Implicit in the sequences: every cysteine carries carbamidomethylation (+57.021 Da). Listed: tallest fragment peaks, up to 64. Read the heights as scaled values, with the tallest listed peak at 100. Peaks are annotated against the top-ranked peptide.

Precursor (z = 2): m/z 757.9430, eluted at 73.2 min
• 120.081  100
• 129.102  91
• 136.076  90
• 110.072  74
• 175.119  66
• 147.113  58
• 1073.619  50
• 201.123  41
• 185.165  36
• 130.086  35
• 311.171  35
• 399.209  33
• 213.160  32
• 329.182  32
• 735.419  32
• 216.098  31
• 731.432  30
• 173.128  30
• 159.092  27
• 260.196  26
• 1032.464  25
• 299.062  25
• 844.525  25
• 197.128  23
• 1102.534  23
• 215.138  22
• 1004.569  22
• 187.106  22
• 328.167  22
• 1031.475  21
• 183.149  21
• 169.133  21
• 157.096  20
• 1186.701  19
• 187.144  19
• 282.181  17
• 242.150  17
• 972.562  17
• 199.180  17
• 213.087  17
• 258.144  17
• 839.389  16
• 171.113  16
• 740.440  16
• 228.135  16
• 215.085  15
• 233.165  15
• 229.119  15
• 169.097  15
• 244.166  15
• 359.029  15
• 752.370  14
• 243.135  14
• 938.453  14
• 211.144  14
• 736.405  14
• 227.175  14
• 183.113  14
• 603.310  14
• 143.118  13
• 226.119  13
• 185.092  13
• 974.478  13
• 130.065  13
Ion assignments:
* 129.10 = y1-H2O
* 147.11 = y1
* 1073.62 = y9
* 201.12 = b2
* 130.09 = y1-NH3
* 311.17 = b3-H2O
* 329.18 = b3
* 731.43 = y6
* 173.13 = a2
* 260.20 = y2
* 844.53 = y7
* 1186.70 = y10
* 972.56 = y8
* 183.11 = b2-H2O
Possible sequences:
1) ISQLTQLTQLELK: very strong
Calculated monoisotopic mass: 1513.8716 Da
Mass error: -0.1 ppm
Share of listed intensity explained: 29%
Cleavages seen: 8 of 12
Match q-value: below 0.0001
Precursor neutral mass: 1513.871 Da

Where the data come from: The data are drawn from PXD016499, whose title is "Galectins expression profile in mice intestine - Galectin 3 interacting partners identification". Taxonomy: Mus musculus. Recorded for this sample: strain: C57BL/6; material: jejunum enterocytes. The proteins underwent trypsin digestion. Frag. method: HCD.